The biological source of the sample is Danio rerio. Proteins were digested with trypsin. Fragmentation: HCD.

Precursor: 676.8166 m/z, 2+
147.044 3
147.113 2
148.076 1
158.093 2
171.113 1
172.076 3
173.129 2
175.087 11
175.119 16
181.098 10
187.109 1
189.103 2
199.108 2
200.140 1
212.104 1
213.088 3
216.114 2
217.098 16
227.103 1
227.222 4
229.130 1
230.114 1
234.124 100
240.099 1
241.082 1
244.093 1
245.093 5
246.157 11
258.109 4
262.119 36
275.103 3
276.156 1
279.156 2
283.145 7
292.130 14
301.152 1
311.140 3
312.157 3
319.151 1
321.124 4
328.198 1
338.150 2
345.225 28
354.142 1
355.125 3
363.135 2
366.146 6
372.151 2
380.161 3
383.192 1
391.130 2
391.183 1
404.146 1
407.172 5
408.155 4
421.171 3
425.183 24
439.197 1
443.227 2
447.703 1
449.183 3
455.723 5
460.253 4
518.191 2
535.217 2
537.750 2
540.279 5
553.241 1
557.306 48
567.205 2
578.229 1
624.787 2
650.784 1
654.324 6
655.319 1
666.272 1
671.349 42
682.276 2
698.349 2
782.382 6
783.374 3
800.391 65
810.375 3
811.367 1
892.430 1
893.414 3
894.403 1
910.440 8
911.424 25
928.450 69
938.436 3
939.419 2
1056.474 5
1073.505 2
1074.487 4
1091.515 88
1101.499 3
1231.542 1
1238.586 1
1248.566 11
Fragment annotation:
  175.12 y1
  246.16 y2
  345.23 y3
  460.25 y4
  557.31 y5
  279.16 y5^2+
  671.35 y6
  800.39 y7
  928.45 y8
  1091.52 y9
  1238.59 y10
  262.12 b2
  425.18 b3
  553.24 b4
  158.09 y1-NH3
  229.13 y2-NH3
  328.20 y3-NH3
  443.23 y4-NH3
  540.28 y5-NH3
  654.32 y6-NH3
  782.38 y7-H2O
  910.44 y8-H2O
  911.42 y8-NH3
  455.72 y8-H2O^2+
  1073.51 y9-H2O
  1074.49 y9-NH3
  537.75 y9-NH3^2+
  245.09 b2-NH3
  407.17 b3-H2O
  408.16 b3-NH3
  234.12 a2
  171.11 internal VA
  212.10 internal NP
  213.09 internal PD
  230.11 internal QE-CO
  240.10 internal QE-H2O
  244.09 internal EN
  258.11 internal QE
  283.15 internal FY-CO
  292.13 internal YQ
  311.14 internal FY
  312.16 internal PDV
  354.14 internal QEN-H2O
  372.15 internal QEN
  383.19 internal PDVA
  421.17 internal YQE
  439.20 internal FYQ
  535.22 internal YQEN
Putative peptide: NFYQENPDVAR - confident
Monoisotopic mass: 1351.6157 Da; Precursor mass error: +2.2 ppm; Explained intensity: 82%; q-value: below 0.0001; Protein: RNA helicase (ddx5, F1Q5L6); Position in protein: 59-69; Order not shown by the fragments: none